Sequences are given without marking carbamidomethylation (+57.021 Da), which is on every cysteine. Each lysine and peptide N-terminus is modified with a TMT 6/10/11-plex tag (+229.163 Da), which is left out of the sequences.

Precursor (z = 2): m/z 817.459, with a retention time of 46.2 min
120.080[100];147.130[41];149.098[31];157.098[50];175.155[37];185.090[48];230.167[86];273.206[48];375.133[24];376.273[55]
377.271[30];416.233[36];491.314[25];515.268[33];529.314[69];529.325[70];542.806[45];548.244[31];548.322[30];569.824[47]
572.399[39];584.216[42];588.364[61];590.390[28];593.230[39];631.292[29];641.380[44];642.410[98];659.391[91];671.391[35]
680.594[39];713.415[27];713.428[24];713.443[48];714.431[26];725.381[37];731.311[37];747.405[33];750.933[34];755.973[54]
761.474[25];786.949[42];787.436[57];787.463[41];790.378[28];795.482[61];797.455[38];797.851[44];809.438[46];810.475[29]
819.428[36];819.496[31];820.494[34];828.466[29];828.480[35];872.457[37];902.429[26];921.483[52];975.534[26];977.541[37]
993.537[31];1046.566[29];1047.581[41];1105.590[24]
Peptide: DAIIADFAPDK (0.99)
Modifications: only the fixed ones
Formula: C69[13C]8H122N14[15N]2O22
Calculated mass: 1632.9129 Da
Share of listed intensity explained: 28%
Fragment ions: 120.080 [imm F] | 376.273 [y1] | 416.233 [b2] | 529.314 [b3] | 588.364 [y3] | 641.380 [y4-18] | 642.410 [b4] | 659.391 [y4] | 713.443 [b5] | 828.466 [b6] | 921.483 [y6] | 975.534 [b7] | 1046.566 [b8] | 1105.590 [y8]

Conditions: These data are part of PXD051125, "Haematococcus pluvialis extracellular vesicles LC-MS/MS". EVs isolated from culture medium; proteins extracted with an exosome protein kit, reduced with DTT, alkylated with iodoacetamide, trypsin digested, C18 desalted, TMT labelled, HPLC fractionated, LC-MS/MS, MaxQuant. Sample details: organism: Haematococcus pluvialis; material: extracellular vesicles from culture medium; treatment: high light (350 µmol/m2/s) and sodium acetate (45 mM) stress; extract: exosome protein extraction kit, tryptic peptides; method: TMT labelling, HPLC fractionation, LC-MS/MS. Digestion: trypsin.